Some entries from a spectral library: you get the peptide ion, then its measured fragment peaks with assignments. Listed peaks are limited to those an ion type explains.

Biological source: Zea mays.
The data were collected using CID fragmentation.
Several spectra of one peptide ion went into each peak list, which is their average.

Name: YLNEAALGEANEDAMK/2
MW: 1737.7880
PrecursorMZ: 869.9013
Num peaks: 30
249.155 10 a2
277.149 8 b2
386.160 10 internal NEAA
391.190 16 b3
428.206 6 internal LNEA
464.209 8 y4
492.237 9 a4
520.232 24 b4
563.273 9 a5
574.243 10 b5-NH3
591.268 28 b5
593.252 9 y5
634.311 11 a6
645.278 19 b6-NH3
662.304 46 b6
707.291 17 y6
731.816 15 y14(2+)
747.393 10 a7
758.361 21 b7-NH3
775.387 33 b7
778.328 26 y7
832.407 10 b8
860.884 11 parent-H2O(2+)
861.380 17 parent-NH3(2+)
907.369 21 y8
961.450 8 b9
964.391 100 y9
1077.474 43 y10
1148.511 37 y11
1219.546 20 y12
Match confidence: 0.99

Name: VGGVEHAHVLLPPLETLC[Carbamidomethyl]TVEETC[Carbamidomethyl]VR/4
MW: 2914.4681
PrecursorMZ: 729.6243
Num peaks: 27
434.211 12 y3
443.723 9 b9(2+)
500.264 16 b10(2+)
535.257 27 y4
538.278 17 internal PPLET
550.630 11 b16(3+)
556.806 27 b11(2+)
577.244 15 y9(2+)
605.331 17 b12(2+)
664.299 44 y5
710.399 15 b14(2+)
774.919 24 b15(2+)
775.331 9 y6-H2O
787.372 10 b8
793.339 100 y6
816.437 26 b16-H2O(2+)
825.442 32 b16(2+)
872.980 10 b17-H2O(2+)
886.443 10 b9
892.406 39 y7
902.422 8 y15(2+)
961.998 9 b18(2+)
993.454 37 y8
999.524 12 b10
1003.519 9 b19-H2O(2+)
1112.607 42 b11
1153.483 25 y9
Match confidence: 0.99

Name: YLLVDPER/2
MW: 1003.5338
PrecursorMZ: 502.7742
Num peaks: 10
249.154 14 a2
277.149 17 b2
384.178 7 y3-NH3
401.207 77 y3
499.209 4 y4-NH3
516.233 24 y4
615.302 56 y5
711.355 3 y6-NH3
728.382 100 y6
841.467 32 y7
Match confidence: 0.99

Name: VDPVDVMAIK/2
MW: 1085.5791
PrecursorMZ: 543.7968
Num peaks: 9
187.102 10 a2
331.224 15 y3
436.741 43 y8(2+)
437.245 43 y8(2+) 13C
613.293 26 internal PVDVMA
676.360 100 y6
757.418 36 y7-H2O
775.424 74 y7
872.476 91 y8
Match confidence: 0.99